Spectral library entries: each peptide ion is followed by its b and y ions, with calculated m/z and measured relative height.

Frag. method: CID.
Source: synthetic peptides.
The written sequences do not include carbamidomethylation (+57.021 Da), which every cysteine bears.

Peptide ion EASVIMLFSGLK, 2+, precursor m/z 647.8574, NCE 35
• 201.09	3 b2
• 260.20	2 y2
• 288.12	4 b3
• 317.22	13 y3
• 332.71	1 y6^2+
• 387.19	9 b4
• 398.23	1 y7^2+
• 404.25	27 y4
• 500.27	15 b5
• 504.30	3 y9^2+
• 547.82	6 y10^2+
• 551.32	61 y5
• 583.34	8 y11^2+
• 631.31	19 b6
• 664.40	51 y6
• 744.40	11 b7
• 795.44	100 y7
• 891.46	9 b8
• 908.53	83 y8
• 978.50	6 b9
• 1007.60	9 y9
• 1035.52	2 b10
• 1094.63	13 y10
• 1148.60	14 b11
• 1165.66	1 y11

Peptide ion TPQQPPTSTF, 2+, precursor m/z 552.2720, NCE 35
• 166.09	11 y1
• 199.11	1 b2
• 267.13	15 y2
• 327.17	1 b3
• 354.17	21 y3
• 455.21	98 y4
• 455.22	98 b4
• 552.27	2 y5
• 552.28	2 b5
• 649.32	100 y6
• 649.33	100 b6
• 750.38	36 b7
• 777.38	2 y7
• 837.41	22 b8
• 905.44	1 y8
• 938.46	41 b9

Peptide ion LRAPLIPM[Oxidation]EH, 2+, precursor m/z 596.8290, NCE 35
• 270.19	3 b2
• 276.19	1 b5^2+
• 285.12	3 y2
• 321.65	1 y5^2+
• 341.23	3 b3
• 378.19	1 y6^2+
• 381.26	1 b7^2+
• 432.15	1 y3
• 438.28	1 b4
• 462.24	1 y8^2+
• 519.29	1 b9^2+
• 529.21	73 y4
• 540.29	2 y9^2+
• 551.37	9 b5
• 642.29	4 y5
• 664.45	100 b6
• 755.38	1 y6
• 761.50	2 b7
• 852.43	2 y7
• 908.54	5 b8
• 923.47	3 y8
• 1037.58	14 b9
• 1079.57	1 y9

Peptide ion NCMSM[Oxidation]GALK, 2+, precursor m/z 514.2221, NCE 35
• 147.11	3 y1
• 260.20	23 y2
• 268.15	1 y5^2+
• 275.08	42 b2
• 331.23	11 y3
• 377.19	2 y7^2+
• 388.26	33 y4
• 406.12	13 b3
• 457.20	95 y8^2+
• 493.15	7 b4
• 535.29	8 y5
• 622.32	32 y6
• 640.19	5 b5
• 697.21	2 b6
• 753.36	100 y7
• 768.25	8 b7
• 881.33	18 b8
• 913.39	3 y8

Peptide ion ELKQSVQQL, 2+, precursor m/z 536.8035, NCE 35
• 243.13	41 b2
• 250.15	1 b4^2+
• 260.16	52 y2
• 343.20	2 b6^2+
• 371.23	74 b3
• 388.22	100 y3
• 407.23	10 b7^2+
• 415.74	24 y7^2+
• 471.26	68 b8^2+
• 487.29	17 y4
• 499.29	11 b4
• 574.32	18 y5
• 586.32	6 b5
• 685.39	47 b6
• 702.38	39 y6
• 813.45	48 b7
• 830.47	34 y7
• 941.51	3 b8
• 943.56	1 y8

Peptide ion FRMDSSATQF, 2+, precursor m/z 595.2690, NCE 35
• 294.14	5 y2
• 304.18	1 b2
• 319.14	1 b5^2+
• 362.66	1 b6^2+
• 395.19	4 y3
• 398.18	9 b7^2+
• 435.22	1 b3
• 448.70	12 b8^2+
• 466.23	5 y4
• 512.73	100 b9^2+
• 521.73	8 y9^2+
• 550.24	2 b4
• 553.26	2 y5
• 637.28	2 b5
• 640.29	1 y6
• 724.31	7 b6
• 755.32	1 y7
• 795.35	12 b7
• 886.36	1 y8
• 896.39	12 b8
• 1024.45	10 b9
• 1042.46	3 y9

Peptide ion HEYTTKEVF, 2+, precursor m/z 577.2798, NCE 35
• 166.09	1 y1
• 265.15	6 y2
• 266.11	1 b4^2+
• 267.11	15 b2
• 312.17	1 y5^2+
• 362.70	1 y6^2+
• 380.68	1 b6^2+
• 394.20	3 y3
• 430.17	7 b3
• 444.23	1 y7^2+
• 445.21	19 b7^2+
• 494.74	100 b8^2+
• 508.75	1 y8^2+
• 522.29	1 y4
• 531.22	6 b4
• 623.34	4 y5
• 632.27	8 b5
• 724.39	6 y6
• 760.36	11 b6
• 887.45	26 y7
• 889.41	5 b7
• 988.47	2 b8
• 1016.49	10 y8

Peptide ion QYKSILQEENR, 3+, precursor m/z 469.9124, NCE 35
• 145.08	1 y2^2+
• 175.12	4 y1
• 274.13	4 y4^2+
• 289.16	22 y2
• 292.13	2 b2
• 338.16	49 y5^2+
• 367.22	12 b6^2+
• 394.70	20 y6^2+
• 418.20	41 y3
• 420.22	1 b3
• 431.25	20 b7^2+
• 494.76	1 y8^2+
• 495.77	10 b8^2+
• 507.26	1 b4
• 547.25	100 y4
• 558.80	15 y9^2+
• 560.29	8 b9^2+
• 617.31	3 b10^2+
• 620.34	4 b5
• 640.34	8 y10^2+
• 675.31	44 y5
• 733.42	10 b6
• 788.39	1 y6
• 861.48	1 b7

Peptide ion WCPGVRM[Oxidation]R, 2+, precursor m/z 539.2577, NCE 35
• 175.12	11 y1
• 289.17	1 y4^2+
• 317.68	3 y5^2+
• 322.15	7 y2
• 347.12	80 b2
• 366.20	100 y6^2+
• 378.68	2 b6^2+
• 444.17	6 b3
• 446.22	26 y7^2+
• 452.20	7 b7^2+
• 478.26	10 y3
• 501.19	6 b4
• 577.32	2 y4
• 600.26	4 b5
• 634.35	6 y5
• 731.40	67 y6
• 756.36	12 b6
• 891.43	2 y7
• 903.40	21 b7

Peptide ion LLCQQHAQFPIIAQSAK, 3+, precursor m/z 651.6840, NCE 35
• 217.12	1 y4^2+
• 218.15	1 y2
• 227.18	5 b2
• 305.18	1 y3
• 309.18	1 y6^2+
• 365.73	1 y7^2+
• 387.21	3 b3
• 390.69	10 b6^2+
• 414.25	25 y8^2+
• 426.21	2 b7^2+
• 487.79	7 y9^2+
• 490.24	10 b8^2+
• 504.28	6 y5
• 515.26	2 b4
• 551.82	1 y10^2+
• 563.78	11 b9^2+
• 587.33	3 y11^2+
• 612.30	6 b10^2+
• 617.36	15 y6
• 643.32	10 b5
• 655.86	1 y12^2+
• 668.85	6 b11^2+
• 719.89	2 y13^2+
• 725.39	3 b12^2+
• 730.45	6 y7
• 760.91	1 b13^2+
• 780.38	6 b6
• 783.92	10 y14^2+
• 824.94	1 b14^2+
• 827.50	34 y8
• 851.42	2 b7
• 863.94	100 y15^2+
• 903.97	2 b16^2+
• 920.48	6 y16^2+
• 974.57	7 y9
• 979.48	6 b8
• 1102.63	1 y10
• 1126.55	10 b9
• 1173.66	1 y11
• 1223.60	1 b10
• 1310.72	1 y12
• 1336.68	1 b11
• 1438.78	1 y13
• 1449.77	1 b12

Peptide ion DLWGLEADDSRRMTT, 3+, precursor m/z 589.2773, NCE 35
• 221.11	1 y2
• 229.12	7 b2
• 332.68	1 y5^2+
• 352.15	1 y3
• 376.20	3 y6^2+
• 415.20	8 b3
• 433.71	2 y7^2+
• 472.22	5 b4
• 491.22	2 y8^2+
• 526.74	5 y9^2+
• 585.30	1 b5
• 629.79	1 b11^2+
• 647.81	12 y11^2+
• 664.36	1 y5
• 676.32	100 y12^2+
• 714.35	1 b6
• 751.39	1 y6
• 769.36	85 y13^2+
• 773.36	1 b13^2+
• 785.38	1 b7
• 823.88	5 b14^2+
• 825.90	1 y14^2+
• 866.41	1 y7
• 900.41	1 b8
• 981.44	1 y8
• 1015.44	1 b9
• 1102.47	1 b10

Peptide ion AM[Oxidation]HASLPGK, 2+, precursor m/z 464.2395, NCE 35
• 147.11	7 y1
• 204.13	5 y2
• 214.09	2 b4^2+
• 219.08	11 b2
• 251.16	3 y5^2+
• 301.19	50 y3
• 314.15	2 b6^2+
• 355.20	100 y7^2+
• 356.14	12 b3
• 362.68	3 b7^2+
• 391.19	8 b8^2+
• 414.27	32 y4
• 427.18	30 b4
• 501.30	26 y5
• 514.21	11 b5
• 572.34	27 y6
• 627.29	36 b6
• 709.40	60 y7
• 724.34	3 b7
• 781.37	7 b8

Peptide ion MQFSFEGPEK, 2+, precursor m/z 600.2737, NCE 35
• 260.11	31 b2
• 276.16	1 y2
• 280.14	1 y5^2+
• 353.67	1 y6^2+
• 373.21	3 y3
• 397.19	1 y7^2+
• 407.17	11 b3
• 430.23	14 y4
• 470.72	2 y8^2+
• 494.21	3 b4
• 534.75	6 y9^2+
• 559.27	7 y5
• 641.28	1 b5
• 706.34	9 y6
• 770.32	4 b6
• 793.37	32 y7
• 827.34	1 b7
• 924.39	1 b8
• 940.44	100 y8
• 1053.43	3 b9
• 1068.50	5 y9

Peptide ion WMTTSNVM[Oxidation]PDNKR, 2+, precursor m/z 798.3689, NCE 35
• 303.21	8 y2
• 318.13	9 b2
• 417.26	34 y3
• 419.17	9 b3
• 438.22	2 y7^2+
• 495.25	4 y8^2+
• 520.22	5 b4
• 532.28	10 y4
• 538.76	12 y9^2+
• 589.29	16 y10^2+
• 607.25	24 b5
• 629.34	100 y5
• 639.81	55 y11^2+
• 705.33	34 y12^2+
• 711.31	15 b12^2+
• 721.30	4 b6
• 776.37	72 y6
• 820.37	6 b7
• 875.44	9 y7
• 967.40	16 b8
• 989.48	21 y8
• 1064.45	2 b9
• 1076.52	24 y9
• 1177.56	8 y10
• 1179.48	17 b10
• 1278.61	22 y11
• 1293.52	4 b11
• 1409.65	2 y12
• 1421.62	3 b12